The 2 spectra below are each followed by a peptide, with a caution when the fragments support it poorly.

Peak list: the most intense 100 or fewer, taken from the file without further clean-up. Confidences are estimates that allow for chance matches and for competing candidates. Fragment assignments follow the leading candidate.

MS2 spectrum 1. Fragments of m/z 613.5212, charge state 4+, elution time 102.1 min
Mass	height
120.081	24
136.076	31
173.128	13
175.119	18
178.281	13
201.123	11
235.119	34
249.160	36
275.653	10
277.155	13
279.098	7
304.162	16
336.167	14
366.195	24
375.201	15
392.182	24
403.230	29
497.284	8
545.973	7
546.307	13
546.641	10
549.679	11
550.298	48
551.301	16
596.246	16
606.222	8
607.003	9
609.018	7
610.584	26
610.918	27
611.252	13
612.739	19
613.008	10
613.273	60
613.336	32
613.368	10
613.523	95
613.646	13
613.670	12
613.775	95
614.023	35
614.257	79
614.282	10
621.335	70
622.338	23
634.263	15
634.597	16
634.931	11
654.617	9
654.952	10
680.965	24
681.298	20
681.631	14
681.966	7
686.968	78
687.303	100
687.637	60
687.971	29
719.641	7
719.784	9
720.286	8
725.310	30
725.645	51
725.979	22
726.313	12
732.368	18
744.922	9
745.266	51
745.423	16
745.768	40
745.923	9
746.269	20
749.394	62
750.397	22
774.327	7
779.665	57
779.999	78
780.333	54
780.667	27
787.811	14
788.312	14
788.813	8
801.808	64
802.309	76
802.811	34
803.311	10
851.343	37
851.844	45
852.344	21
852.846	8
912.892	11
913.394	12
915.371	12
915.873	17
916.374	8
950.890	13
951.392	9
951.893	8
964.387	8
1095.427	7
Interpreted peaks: none made
Matches: unknown

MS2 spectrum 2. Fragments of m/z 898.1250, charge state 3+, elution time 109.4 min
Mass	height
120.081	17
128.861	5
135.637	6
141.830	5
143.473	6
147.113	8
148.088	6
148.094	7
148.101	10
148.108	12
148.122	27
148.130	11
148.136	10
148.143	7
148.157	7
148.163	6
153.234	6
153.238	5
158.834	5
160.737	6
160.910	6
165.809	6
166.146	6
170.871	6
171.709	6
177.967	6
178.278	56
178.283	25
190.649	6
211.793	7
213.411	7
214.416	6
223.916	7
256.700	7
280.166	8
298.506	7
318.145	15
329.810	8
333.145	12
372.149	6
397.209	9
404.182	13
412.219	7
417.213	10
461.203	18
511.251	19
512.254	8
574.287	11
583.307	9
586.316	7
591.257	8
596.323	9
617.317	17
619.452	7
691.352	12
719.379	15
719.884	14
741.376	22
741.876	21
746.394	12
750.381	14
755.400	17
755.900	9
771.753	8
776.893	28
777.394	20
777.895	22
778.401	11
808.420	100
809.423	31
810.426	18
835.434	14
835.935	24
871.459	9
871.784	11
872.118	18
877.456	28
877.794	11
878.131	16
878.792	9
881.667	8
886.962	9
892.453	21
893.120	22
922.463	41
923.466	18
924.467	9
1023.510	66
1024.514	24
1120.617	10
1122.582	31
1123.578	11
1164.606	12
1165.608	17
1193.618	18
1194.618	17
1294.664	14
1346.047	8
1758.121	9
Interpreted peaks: none made
Matches: no reliable match

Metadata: The analysed material came from Bacillus subtilis subsp. subtilis str. 168. Protein cleavage by trypsin. Recorded on Orbitrap Fusion Lumos.